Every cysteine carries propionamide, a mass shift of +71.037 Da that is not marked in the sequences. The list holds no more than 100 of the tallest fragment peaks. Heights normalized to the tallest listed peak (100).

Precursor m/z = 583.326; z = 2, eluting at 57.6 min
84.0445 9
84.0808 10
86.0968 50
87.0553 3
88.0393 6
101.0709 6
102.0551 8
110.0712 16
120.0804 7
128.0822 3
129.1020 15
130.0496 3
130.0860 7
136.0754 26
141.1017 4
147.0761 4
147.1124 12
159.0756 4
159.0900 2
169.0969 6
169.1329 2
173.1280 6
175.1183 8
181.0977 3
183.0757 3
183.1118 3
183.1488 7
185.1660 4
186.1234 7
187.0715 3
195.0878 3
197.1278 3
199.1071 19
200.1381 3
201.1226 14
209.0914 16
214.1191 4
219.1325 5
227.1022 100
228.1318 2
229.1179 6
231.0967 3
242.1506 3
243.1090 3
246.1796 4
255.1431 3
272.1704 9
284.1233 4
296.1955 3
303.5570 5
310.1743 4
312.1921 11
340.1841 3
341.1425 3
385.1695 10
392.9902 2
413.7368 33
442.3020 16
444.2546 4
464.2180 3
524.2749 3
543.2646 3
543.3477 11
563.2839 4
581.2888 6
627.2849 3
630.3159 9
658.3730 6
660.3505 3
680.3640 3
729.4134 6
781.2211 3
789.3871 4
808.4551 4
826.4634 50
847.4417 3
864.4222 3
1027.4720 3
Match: (fo)-TPLPADTPVVK [0.90]
Calculated mass: 1164.6390 Da; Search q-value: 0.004; Protein match: Beta-ureidopropionase 1 (UPB1, A0A3Q1MFR9); Position in protein: 81-91
Annotation:
84.0808,immonium K-NH3
86.0968,immonium L/I
88.0393,immonium D
102.0551,a1
129.1020,y1-H2O
130.0496,b1
130.0860,y1-NH3
141.1017,internal PA-CO
147.1124,y1
159.0756,internal AD-CO
169.0969,internal PA
169.1329,internal PV-CO
187.0715,internal AD
197.1278,internal PV
199.1071,a2
209.0914,b2-H2O
227.1022,b2
246.1796,y2
284.1233,internal PAD
296.1955,internal PVV
312.1921,a3
340.1841,b3
385.1695,internal PADT
413.7368,y8++
442.3020,y4
543.3477,y5
581.2888,internal PADTPV
658.3730,y6
729.4134,y7
808.4551,y8-H2O
826.4634,y8

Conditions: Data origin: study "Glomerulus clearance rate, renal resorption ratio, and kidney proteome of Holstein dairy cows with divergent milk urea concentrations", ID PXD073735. In terms of species, the sample is from Bos taurus. Sample details: strain: German Holstein; material: kidney cortex and medulla; medium: total mixed ration, 15% crude protein. enzyme=trypsin. The instrument in this experiment was Q Exactive HF.